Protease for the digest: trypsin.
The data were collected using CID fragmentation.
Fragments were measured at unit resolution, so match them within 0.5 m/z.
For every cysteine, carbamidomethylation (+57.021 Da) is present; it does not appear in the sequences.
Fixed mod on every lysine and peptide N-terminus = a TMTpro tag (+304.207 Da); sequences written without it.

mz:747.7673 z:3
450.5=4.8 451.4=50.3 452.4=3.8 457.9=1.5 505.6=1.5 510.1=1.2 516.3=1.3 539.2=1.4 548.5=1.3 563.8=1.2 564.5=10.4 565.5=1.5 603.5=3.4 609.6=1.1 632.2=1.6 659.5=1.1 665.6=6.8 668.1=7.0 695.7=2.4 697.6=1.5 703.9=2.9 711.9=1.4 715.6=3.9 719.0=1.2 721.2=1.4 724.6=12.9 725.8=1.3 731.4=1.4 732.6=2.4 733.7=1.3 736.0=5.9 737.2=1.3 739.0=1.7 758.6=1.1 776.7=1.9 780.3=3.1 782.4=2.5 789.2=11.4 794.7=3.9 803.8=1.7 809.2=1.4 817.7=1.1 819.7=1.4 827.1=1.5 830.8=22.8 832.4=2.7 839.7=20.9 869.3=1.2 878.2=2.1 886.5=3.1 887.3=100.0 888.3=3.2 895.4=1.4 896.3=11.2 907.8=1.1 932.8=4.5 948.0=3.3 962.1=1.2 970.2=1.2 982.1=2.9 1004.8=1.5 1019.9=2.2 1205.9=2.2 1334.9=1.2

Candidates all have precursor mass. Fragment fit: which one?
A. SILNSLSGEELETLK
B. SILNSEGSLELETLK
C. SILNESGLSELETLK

Option A: SILNSLSGEELETLK.

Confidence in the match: near certain
Annotation:
451.4	y1
452.4	y1 iso1
564.5	y2
565.5	y2 iso1
665.6	y3
668.1	b10++
724.6	b11++
732.6	b4
733.7	b4 iso1
789.2	b12++
794.7	y4
830.8	b13-H2O++
839.7	b13++
887.3	b14-H2O++
896.3	b14++
932.8	b6
1019.9	b7
1205.9	b9